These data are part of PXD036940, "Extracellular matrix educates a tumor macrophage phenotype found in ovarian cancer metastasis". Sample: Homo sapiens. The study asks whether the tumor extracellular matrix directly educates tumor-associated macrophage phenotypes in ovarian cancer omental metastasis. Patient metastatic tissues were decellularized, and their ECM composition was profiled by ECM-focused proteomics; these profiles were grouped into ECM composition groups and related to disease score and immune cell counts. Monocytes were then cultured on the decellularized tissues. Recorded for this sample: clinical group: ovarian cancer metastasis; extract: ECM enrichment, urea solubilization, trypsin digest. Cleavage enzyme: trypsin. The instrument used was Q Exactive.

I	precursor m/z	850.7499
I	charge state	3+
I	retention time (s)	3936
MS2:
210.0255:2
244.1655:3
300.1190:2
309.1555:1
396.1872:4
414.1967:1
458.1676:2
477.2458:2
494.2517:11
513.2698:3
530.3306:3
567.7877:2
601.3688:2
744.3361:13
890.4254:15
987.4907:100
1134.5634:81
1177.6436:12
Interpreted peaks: 244.1655 y2+ +PK | 530.3306 y5+ +TGK | 601.3688 y6+ +A | 890.4254 y8+ +C(cam)E | 987.4907 y9+ +P | 494.2517 y9++ | 1134.5634 y10+ +F | 567.7877 y10++ | 414.1967 b4+ | 513.2698 b5+ +V | 396.1872 b4-H2O+ | 458.1676 internal PC(cam)EA
First choice: SPQTVSVTAETDTVFPC(cam)EATGKPK (90%)
Modifications: carbamidomethylation on C17
Calculated monoisotopic mass: 2549.2319 Da
Mass error: -1.6 ppm
Bond coverage: 8 of 23
Protein match: Matrix-remodeling-associated protein 5 (MXRA5, Q9NR99)
Position in protein: 1859-1882
Taxon: Homo sapiens